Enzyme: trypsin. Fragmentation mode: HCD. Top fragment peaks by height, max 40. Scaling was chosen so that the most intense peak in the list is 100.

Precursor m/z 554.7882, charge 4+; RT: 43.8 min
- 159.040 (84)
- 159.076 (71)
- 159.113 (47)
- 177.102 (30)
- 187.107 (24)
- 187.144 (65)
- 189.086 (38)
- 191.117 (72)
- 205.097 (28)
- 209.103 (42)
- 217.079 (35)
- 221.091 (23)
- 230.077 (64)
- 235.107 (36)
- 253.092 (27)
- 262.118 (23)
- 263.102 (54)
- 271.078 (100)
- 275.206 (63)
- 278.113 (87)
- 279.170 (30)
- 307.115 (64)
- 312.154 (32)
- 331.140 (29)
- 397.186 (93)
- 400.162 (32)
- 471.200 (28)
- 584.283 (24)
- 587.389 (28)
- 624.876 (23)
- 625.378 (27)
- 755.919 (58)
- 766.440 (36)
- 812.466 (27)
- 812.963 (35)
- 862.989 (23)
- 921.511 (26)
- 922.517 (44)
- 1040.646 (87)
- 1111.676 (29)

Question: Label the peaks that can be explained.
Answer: 159.040 b1+, 230.077 b2+, 275.206 y2+, 400.162 FDH internal, 471.200 FDHA internal, 587.389 y5+, 624.876 y11++, 625.378 y11++ iso1, 755.919 y13++, 812.466 y14++, 812.963 y14++ iso1, 862.989 y15++, 1040.646 y9+, 1111.676 y10+

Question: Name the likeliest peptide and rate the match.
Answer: [Carbamyl]-DAFDTLFDHAPDKLNVVKK - 0.99

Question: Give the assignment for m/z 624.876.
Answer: mz=624.876; ion=y11++; description=the last 11 residues (HAPDKLNVVKK), charge 2+